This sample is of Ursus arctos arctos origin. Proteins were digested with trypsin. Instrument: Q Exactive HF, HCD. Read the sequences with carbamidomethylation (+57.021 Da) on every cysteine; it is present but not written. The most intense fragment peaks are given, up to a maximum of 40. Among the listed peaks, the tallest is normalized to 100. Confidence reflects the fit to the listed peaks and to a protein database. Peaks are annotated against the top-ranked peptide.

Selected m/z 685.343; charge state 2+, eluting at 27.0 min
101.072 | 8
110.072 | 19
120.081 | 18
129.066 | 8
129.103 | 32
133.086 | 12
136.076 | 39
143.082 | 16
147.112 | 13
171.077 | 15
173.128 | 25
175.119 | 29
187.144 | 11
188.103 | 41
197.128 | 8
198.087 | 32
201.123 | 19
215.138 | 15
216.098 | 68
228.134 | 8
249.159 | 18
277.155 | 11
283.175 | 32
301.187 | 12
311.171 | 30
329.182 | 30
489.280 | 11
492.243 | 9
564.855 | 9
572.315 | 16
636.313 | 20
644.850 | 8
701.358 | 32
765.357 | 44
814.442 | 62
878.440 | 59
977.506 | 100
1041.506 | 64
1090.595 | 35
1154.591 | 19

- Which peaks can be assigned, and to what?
  y1+: 175.119
y4+: 489.280
y5+: 636.313
y6+: 765.357
y7+: 878.440
y8+: 1041.506
y9+: 1154.591
b2+: 216.098
b3+: 329.182
b4+: 492.243
y5-CH4SO+: 572.315
y6-CH4SO+: 701.358
y7-CH4SO+: 814.442
y8-CH4SO+: 977.506
y9-CH4SO+: 1090.595
b2-H2O+: 198.087
b3-H2O+: 311.171
a2+: 188.103
a3+: 301.187
internal SL-CO: 173.128
internal TL-CO: 187.144
internal TL-H2O: 197.128
internal SL: 201.123
internal TL: 215.138
internal LY-CO: 249.159
internal LY: 277.155
imm Y: 136.076

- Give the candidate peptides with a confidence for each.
  NTLYLQ[Deamidated]M[Oxidation]NSLR [firm, 99%]